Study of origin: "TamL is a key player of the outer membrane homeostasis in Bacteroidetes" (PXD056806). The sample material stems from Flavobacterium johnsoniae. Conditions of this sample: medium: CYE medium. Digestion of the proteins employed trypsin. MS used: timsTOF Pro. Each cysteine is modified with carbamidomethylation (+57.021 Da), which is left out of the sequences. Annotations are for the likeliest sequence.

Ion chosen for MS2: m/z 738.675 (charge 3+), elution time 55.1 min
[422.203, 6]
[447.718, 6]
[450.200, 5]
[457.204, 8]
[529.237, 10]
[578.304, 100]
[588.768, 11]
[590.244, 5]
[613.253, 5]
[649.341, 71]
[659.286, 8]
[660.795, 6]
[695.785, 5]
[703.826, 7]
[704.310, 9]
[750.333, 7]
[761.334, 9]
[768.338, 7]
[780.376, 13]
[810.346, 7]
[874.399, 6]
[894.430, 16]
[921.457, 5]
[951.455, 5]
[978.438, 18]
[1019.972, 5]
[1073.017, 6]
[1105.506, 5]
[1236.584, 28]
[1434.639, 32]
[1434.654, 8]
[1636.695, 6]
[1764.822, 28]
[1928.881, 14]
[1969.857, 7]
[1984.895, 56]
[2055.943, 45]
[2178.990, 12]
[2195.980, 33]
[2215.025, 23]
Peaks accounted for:
- 578.304: y5
- 649.341: y6 +A
- 780.376: y7 +M
- 894.430: y8 +N
- 447.718: y8^2
- 951.455: y9 +G
- 1236.584: y12 +PTS
- 1764.822: y16
- 1984.895: y18 +GY
- 2055.943: y19 +A
- 450.200: b5
- 613.253: b6 +Y
- 978.438: b9 +DHL
- 588.768: b11^2 +PT
- 660.795: b13^2 +SG
- 1434.639: b14 +N
- 1636.695: b16 +MA
- 874.399: y16-NH3^2
- 1019.972: y19-NH3^2
- 529.237: b10-H2O^2
- 810.346: b16-NH3^2
- 422.203: a5
- 457.204: PTSGN internal
Peptide call: ASAGYYDHLPTSGNMAGQAFR
Probability correct: 99%
Formula: C96H140N28O31S
Share of listed intensity explained: 74%
Bonds covered: 11 of 20
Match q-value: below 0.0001
Protein: Fumarate hydratase class I (SAMN05444388_10878, A0A1M5RAY2)
Organism: Flavobacterium johnsoniae
Measured neutral mass: 2213.003 Da
Residues whose order the peaks leave open: A1-S2, G4-Y5, D7-L9, P10-T11, G17-R21